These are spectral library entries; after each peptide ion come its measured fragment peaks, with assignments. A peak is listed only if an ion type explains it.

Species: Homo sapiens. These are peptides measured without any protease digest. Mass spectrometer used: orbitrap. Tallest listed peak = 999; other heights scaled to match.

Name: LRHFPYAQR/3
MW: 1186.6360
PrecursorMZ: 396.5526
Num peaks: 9
86.097 999 immonium L/I
120.081 282 immonium F
136.076 234 immonium Y
317.668 88 y5(2+)
374.217 163 y3
407.250 187 b3
537.276 167 y4
554.319 116 b4
634.333 205 y5
Match confidence: almost certain

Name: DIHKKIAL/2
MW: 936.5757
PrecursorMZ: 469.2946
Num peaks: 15
84.081 174 immonium K-NH3
86.097 738 immonium L/I
110.071 337 immonium H
132.102 257 y1
201.123 583 a2
203.139 273 y2
229.118 144 b2
366.177 182 b3
394.741 78 b7-H2O(2+)
411.781 133 y7(2+)
572.412 217 y5
709.468 999 y6
735.446 99 b6
806.482 164 b7
937.581 938 parent
Match confidence: almost certain

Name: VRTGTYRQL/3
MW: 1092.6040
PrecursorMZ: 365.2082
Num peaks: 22
84.045 94 immonium Q-NH3
86.097 897 immonium L/I
120.081 95 b2-NH3(2+)
132.102 175 y1
136.076 999 immonium Y
239.150 165 b2-NH3
399.235 176 y3-NH3
414.246 176 b4
416.262 259 y3
472.758 95 b8-H2O(2+)
487.299 168 a5
497.285 70 b5-H2O
515.294 128 b5
562.299 217 y4-NH3
579.326 431 y4
816.447 267 b7-H2O
834.459 554 b7
934.523 248 a8
945.492 159 b8-NH3
962.518 333 b8
977.519 126 y8-NH3
994.544 150 y8
Match confidence: almost certain

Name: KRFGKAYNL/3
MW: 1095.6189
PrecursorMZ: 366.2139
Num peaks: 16
84.082 166 immonium K-NH3
86.097 999 immonium L/I
120.081 20 immonium F
132.102 252 y1
136.076 474 immonium Y
268.177 49 b2-NH3
335.713 65 b6-H2O(2+)
344.716 44 b6(2+)
483.269 96 b8(2+)
489.295 20 b4
617.388 46 b5
688.427 20 b6
823.492 176 a7
834.468 75 b7-NH3
851.490 149 b7
948.503 240 b8-NH3
Match confidence: almost certain

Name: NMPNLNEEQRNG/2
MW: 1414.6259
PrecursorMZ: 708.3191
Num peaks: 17
212.103 69 PN internal
218.096 105 a2
246.091 32 b2
325.187 29 PNL internal
346.183 18 y3
439.230 11 PNLN internal
474.241 35 y4
603.284 35 y5
732.326 48 y6
829.340 12 y7-NH3
846.370 134 y7
959.453 103 y8
1056.465 18 y9-NH3
1073.496 76 y9
1153.522 135 y10-NH3
1170.549 999 y10
1301.589 24 y11
Match confidence: almost certain